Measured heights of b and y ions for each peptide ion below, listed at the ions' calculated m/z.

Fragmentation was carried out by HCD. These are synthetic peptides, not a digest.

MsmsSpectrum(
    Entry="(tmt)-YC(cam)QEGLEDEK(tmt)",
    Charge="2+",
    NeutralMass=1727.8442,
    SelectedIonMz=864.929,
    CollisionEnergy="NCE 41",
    mz=np.array([1353.583,1336.625,1224.540,1109.513,1048.536,980.471,919.493,867.387,862.472,810.365,749.388,681.323,620.345,553.264,505.318,393.234,376.276]),
    int=np.array([50,80,280,130,110,180,290,440,80,450,220,380,300,550,1000,760,600]),
    assignment=["b9","y9","b8","b7","y7","b6","y6","b5","y5","b4","y4","b3","y3","b2","y2","b1","y1"]
)

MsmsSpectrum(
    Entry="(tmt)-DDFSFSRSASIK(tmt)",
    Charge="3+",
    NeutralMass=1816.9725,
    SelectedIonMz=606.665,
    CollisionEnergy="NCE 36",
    mz=np.array([1442.711,1329.627,928.425,841.393,737.399,734.461,721.859,694.325,679.885,665.317,647.429,621.801,606.351,586.283,576.392,562.835,542.767,489.360,489.301,460.224,445.785,376.276,345.197,288.700]),
    int=np.array([20,10,150,300,470,560,110,520,1000,130,340,30,940,60,590,70,310,290,40,860,50,780,290,10]),
    assignment=["b11","b10","b6","b5","y11++","y5","b11++","b4","y10++","b10++","y4","b9++","y9++","b8++","y3","y8++","b7++","y2","y7++","b2","y6++","y1","b1","y3++"]
)

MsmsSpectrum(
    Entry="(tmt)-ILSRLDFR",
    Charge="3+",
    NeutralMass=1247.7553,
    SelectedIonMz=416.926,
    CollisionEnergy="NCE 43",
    mz=np.array([699.471,550.298,543.370,464.295,456.338,453.761,437.214,350.239,343.254,322.187,175.119]),
    int=np.array([10,40,40,160,110,20,60,140,310,1000,420]),
    assignment=["b4","y4","b3","b6++","b2","y7++","y3","b4++","b1","y2","y1"]
)

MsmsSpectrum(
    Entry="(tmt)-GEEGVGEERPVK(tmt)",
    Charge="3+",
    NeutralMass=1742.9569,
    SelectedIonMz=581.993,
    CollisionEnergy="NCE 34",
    mz=np.array([1016.473,887.431,758.388,729.393,701.367,684.852,664.872,602.298,600.351,586.791,572.397,545.277,522.306,475.344,429.274,416.234,376.276,364.753,287.192,286.702]),
    int=np.array([90,450,300,70,220,60,170,200,290,460,860,170,30,60,1000,130,310,290,70,200]),
    assignment=["b8","b7","b6","y11++","b5","b11++","y10++","b4","y9++","b9++","y3","b3","y7++","y2","y5++","b2","y1","y4++","b1","y3++"]
)

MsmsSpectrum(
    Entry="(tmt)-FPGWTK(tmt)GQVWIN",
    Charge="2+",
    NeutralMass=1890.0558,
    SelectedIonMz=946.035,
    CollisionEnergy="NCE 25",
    mz=np.array([1514.832,1175.698,1174.678,1073.630,880.008,823.466,818.440,757.919,730.427,717.392,680.882,616.863,588.352,531.313,474.291,432.224,377.239]),
    int=np.array([130,20,30,30,1000,650,40,350,670,40,140,20,60,30,30,30,770]),
    assignment=["y11","b6","y8","y7","b11++","b10++","b5","y11++","b9++","b4","y9++","b7++","b6++","b3","b2","y3","b1"]
)

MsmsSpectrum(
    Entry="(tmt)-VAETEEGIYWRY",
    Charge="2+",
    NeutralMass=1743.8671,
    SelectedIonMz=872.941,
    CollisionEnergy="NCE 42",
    mz=np.array([1416.643,1407.699,1345.606,1221.620,1216.563,1115.516,1058.557,986.473,945.473,888.451,857.430,800.409,782.404,759.409,687.325,630.366,529.318,524.262,400.276,338.182,329.239,182.081]),
    int=np.array([120,60,50,50,120,40,240,160,1000,380,350,40,10,470,110,320,640,260,530,170,960,20]),
    assignment=["y11","b10","y10","b9","y9","y8","b8","y7","b7","b6","y6","y5","b11++","b5","y4","b4","b3","y3","b2","y2","b1","y1"]
)

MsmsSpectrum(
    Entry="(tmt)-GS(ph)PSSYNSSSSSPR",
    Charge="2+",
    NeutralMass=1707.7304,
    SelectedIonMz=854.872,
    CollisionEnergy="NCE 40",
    mz=np.array([1255.555,1158.502,1071.470,984.438,821.375,707.332,620.300,533.268,454.190,446.236,359.204,287.192,272.172,175.119]),
    int=np.array([1000,80,180,190,150,220,160,120,270,130,150,680,440,250]),
    assignment=["y12","y11","y10","y9","y8","y7","y6","y5","b2","y4","y3","b1","y2","y1"]
)

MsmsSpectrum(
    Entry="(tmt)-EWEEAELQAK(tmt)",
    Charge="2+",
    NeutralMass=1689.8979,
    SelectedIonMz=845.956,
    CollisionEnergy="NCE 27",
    mz=np.array([1332.700,1315.637,1244.600,1146.620,1116.541,1017.578,1003.457,888.535,874.414,817.498,803.377,688.456,674.335,666.854,575.371,545.292,447.313,376.276,359.213]),
    int=np.array([480,260,390,320,430,400,730,520,400,340,580,590,570,20,520,340,660,680,1000]),
    assignment=["y9","b9","b8","y8","b7","y7","b6","y6","b5","y5","b4","y4","b3","y9++","y3","b2","y2","y1","b1"]
)

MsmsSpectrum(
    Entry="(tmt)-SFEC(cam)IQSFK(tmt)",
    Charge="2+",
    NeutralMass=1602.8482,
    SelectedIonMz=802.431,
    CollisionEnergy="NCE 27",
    mz=np.array([1287.661,1228.587,1140.592,1081.519,1011.549,994.487,866.428,851.519,753.344,738.435,610.376,593.313,523.344,464.271,376.276,317.202]),
    int=np.array([160,150,150,190,390,350,400,310,350,640,560,630,330,300,1000,490]),
    assignment=["y8","b8","y7","b7","y6","b6","b5","y5","b4","y4","y3","b3","y2","b2","y1","b1"]
)

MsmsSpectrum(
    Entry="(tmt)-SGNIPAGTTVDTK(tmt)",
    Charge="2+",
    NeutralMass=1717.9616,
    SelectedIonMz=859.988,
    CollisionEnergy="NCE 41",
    mz=np.array([1242.653,1231.710,1127.626,1118.625,1028.557,1021.573,950.536,927.510,893.514,826.462,792.466,769.441,698.403,691.419,601.351,592.350,488.267,477.323,376.276,374.224,317.202]),
    int=np.array([50,20,10,340,20,40,80,30,20,30,60,60,20,70,360,150,1000,540,150,100,90]),
    assignment=["b11","y10","b10","y9","b9","y8","y7","b8","y6","b7","y5","b6","b5","y4","b4","y3","b3","y2","y1","b2","b1"]
)

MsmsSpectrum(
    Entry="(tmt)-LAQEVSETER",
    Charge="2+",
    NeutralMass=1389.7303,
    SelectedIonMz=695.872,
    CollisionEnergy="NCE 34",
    mz=np.array([1216.626,1087.583,1048.491,986.536,977.453,857.493,849.395,770.461,720.352,671.393,621.284,542.350,534.252,414.291,405.209,343.254,304.162,175.119]),
    int=np.array([30,30,160,80,60,70,50,140,120,310,60,160,30,310,340,620,70,1000]),
    assignment=["b9","b8","y9","b7","y8","b6","y7","b5","y6","b4","y5","b3","y4","b2","y3","b1","y2","y1"]
)

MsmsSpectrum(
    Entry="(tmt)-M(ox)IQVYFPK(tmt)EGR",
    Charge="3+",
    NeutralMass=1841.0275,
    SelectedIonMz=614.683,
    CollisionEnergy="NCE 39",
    mz=np.array([1224.694,1125.625,962.562,815.494,733.422,717.417,676.880,618.348,612.851,563.316,490.290,481.785,408.250,377.206,361.183,232.140,175.119]),
    int=np.array([151,244,186,628,279,221,151,221,128,128,140,116,314,151,70,1000,512]),
    assignment=["y8","y7","y6","y5","y10++","b4","y9++","b3","y8++","y7++","b2","y6++","y5++","b1","y3","y2","y1"]
)

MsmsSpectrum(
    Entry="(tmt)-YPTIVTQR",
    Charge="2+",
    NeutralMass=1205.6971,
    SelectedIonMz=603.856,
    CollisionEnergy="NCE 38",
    mz=np.array([1032.593,904.534,814.478,803.486,717.425,704.418,616.378,591.334,503.294,490.286,407.743,404.225,393.234,303.178,175.119]),
    int=np.array([30,45,682,136,45,258,45,167,76,15,30,76,1000,76,682]),
    assignment=["b7","b6","y7","b5","y6","b4","y5","b3","y4","b2","y7++","y3","b1","y2","y1"]
)